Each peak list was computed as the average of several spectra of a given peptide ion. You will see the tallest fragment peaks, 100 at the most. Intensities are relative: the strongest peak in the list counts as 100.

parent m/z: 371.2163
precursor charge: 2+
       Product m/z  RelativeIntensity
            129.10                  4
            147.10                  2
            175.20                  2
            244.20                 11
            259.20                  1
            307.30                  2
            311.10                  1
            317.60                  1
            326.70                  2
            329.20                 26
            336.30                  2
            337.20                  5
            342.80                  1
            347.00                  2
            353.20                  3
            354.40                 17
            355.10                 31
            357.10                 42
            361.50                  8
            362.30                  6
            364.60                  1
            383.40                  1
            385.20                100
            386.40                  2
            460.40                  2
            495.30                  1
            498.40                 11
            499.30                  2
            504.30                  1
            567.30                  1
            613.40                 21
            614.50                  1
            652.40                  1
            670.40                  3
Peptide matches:
* AGDIPLR | 0.99
PTMs: none
Calculated monoisotopic mass: 740.4181 Da
Explained intensity: 70%
Backbone bonds with an ion: 4 of 6
From protein: DNA-directed RNA polymerase II subunit rpb1 (rpb1, P36594)
Residues the ladder does not order: P5-R7
Identified fragments:
  385.20 y3
  357.10 b4
  329.20 a4
  613.40 y5
  498.40 y4
  244.20 b3
  129.10 b2
  670.40 y6
  386.40 y3 13C
  499.30 y4 13C
  614.50 y5 13C

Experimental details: Organism(s): Schizosaccharomyces pombe. Fragmentation by CID. Expect fragment mass errors of up to 0.5 m/z.